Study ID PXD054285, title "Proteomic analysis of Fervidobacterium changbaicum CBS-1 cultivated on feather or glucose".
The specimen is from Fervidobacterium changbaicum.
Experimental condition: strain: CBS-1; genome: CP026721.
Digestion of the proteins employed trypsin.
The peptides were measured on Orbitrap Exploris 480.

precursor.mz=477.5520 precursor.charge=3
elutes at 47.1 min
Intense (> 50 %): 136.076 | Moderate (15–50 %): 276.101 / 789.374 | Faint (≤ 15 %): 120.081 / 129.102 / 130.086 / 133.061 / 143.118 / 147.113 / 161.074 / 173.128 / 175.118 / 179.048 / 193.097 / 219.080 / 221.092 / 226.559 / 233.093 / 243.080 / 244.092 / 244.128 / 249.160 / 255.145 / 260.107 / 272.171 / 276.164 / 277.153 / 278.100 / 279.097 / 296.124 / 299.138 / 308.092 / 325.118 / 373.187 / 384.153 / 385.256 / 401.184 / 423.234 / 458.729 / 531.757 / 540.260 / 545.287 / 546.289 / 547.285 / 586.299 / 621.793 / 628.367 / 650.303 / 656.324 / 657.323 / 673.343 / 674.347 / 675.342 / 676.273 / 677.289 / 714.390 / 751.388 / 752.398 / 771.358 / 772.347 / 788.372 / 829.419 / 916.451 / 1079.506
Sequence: MGYYSDKYFTR
How sure: 0.99
Also possible: -
Share of listed intensity explained: 45%
Protein match: nicotinate phosphoribosyltransferase (CBS1_02950, A0ABX5QU74)
Residues: 18-28
Order not shown by the fragments: none
Ions assigned:
136.076  Imm-Y
120.081  Imm-F
916.451  y7
193.097  internal GY-CO
175.118  y1
586.299  y4
423.234  y3
714.390  y5
1079.506  y8
540.260  y8(2+)
650.303  y10(2+)
384.153  internal GYY
829.419  y6
221.092  internal GY
458.729  y7(2+)
621.793  y9(2+)
276.164  y2
161.074  a2
244.128  internal DK